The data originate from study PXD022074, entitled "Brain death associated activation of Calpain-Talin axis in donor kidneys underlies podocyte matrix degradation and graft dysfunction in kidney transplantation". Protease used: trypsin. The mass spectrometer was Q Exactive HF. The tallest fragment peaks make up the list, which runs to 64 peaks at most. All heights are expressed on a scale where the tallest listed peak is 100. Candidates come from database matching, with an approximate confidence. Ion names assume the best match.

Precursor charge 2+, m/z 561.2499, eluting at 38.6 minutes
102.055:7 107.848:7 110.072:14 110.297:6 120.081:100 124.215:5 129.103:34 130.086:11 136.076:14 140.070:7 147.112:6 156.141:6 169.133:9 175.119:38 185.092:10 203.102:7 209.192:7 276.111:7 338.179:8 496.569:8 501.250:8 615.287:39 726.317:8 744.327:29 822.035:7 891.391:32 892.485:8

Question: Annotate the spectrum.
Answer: a1 at 102.06 | immonium F at 120.08 | immonium Y at 136.08 | y1 at 175.12 | a2 at 203.10 | y2 at 338.18 | y3 at 501.25 | y4 at 615.29 | y5-18 at 726.32 | y5 at 744.33 | y6 at 891.39

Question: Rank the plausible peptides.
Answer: ETFENYYR, probability 99%